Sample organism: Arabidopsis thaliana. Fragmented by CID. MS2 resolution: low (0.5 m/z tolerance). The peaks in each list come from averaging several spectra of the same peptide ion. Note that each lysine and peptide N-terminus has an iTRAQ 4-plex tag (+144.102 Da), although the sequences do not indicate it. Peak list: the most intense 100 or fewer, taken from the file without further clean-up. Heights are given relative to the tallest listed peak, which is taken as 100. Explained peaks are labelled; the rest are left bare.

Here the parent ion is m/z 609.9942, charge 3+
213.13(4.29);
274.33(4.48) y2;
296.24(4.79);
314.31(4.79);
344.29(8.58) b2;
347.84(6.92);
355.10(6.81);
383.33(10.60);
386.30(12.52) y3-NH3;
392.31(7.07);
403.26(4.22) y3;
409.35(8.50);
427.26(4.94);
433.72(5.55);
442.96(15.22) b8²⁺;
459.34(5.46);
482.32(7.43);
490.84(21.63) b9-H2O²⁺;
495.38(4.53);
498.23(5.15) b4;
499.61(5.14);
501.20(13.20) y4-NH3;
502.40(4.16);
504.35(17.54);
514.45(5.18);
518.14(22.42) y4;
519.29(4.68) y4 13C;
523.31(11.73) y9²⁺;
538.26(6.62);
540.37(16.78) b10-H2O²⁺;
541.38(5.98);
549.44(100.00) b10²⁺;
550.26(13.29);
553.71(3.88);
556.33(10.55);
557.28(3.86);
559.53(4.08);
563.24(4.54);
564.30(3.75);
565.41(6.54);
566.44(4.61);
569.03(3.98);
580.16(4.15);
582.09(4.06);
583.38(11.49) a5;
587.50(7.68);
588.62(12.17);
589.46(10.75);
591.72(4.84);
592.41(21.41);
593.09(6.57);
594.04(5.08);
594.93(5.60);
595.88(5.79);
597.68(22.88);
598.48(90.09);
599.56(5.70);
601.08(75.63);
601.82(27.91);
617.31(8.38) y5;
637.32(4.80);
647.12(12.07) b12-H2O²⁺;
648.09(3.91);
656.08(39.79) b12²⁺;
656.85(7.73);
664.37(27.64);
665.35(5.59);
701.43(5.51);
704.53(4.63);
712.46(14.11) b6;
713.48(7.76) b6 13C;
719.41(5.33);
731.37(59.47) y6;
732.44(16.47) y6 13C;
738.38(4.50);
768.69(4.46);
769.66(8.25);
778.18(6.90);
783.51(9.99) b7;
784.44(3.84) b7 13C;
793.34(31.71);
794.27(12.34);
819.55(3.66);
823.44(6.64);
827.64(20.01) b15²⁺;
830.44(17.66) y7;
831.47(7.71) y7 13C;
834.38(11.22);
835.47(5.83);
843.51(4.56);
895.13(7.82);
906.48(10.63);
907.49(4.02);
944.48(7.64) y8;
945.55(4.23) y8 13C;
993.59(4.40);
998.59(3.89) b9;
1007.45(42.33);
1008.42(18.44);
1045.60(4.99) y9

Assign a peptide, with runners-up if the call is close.
AQPGLTATNVNVDEVR (0.99)

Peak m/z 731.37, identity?
m/z 731.37 is assigned as y6, that is, the last 6 residues (NVDEVR), charge 1+.